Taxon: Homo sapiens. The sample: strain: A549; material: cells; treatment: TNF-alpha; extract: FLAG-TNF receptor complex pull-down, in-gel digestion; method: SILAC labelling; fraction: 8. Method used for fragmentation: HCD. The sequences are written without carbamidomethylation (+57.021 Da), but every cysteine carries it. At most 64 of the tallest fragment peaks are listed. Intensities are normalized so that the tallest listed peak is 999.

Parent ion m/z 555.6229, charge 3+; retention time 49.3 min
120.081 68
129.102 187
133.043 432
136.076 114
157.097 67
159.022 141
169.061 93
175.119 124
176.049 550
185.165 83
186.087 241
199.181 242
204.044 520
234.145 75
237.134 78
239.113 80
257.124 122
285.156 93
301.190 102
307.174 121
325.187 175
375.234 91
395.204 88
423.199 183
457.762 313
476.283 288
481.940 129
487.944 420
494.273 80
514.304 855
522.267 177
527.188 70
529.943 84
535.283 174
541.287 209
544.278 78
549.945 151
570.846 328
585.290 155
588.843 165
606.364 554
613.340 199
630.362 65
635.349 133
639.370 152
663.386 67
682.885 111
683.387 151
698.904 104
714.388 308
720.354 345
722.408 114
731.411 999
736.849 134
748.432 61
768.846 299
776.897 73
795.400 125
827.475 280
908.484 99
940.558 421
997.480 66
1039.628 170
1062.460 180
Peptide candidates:
#1 (+43.01)-CPSTHVLLTHTISR, probability 99%
Mods: carbamylation on the N-terminus | Formula: C70H117N23O22S | Monoisotopic mass: 1663.8464 Da | Precursor error: +0.3 ppm | Bond coverage: 12 of 13 | Protein: Tumor necrosis factor (TNF, P01375) | Position in protein: 145-158 | Observed mass: 1663.847 Da | Order not fixed by the main ion series: I12-S13
Ions assigned: imm. C(cam) 133.043, y1 175.119, a1 176.049, b1 204.044, y5^2+ 307.174, y3 375.234, internal-PSTH 423.199, y4 476.283, y13^3+ 487.944, internal-PSTHV 522.267, p-NH3^3+ 549.945, y10^2+ 588.843, y5 613.340, y11-H2O^2+ 630.362, internal-PSTHVL 635.349, y11^2+ 639.370, y12^2+ 682.885, y12^2+ isotope 683.387, y6 714.388, y13-H2O^2+ 722.408, y13^2+ 731.411, y7 827.475, y8 940.558, y9 1039.628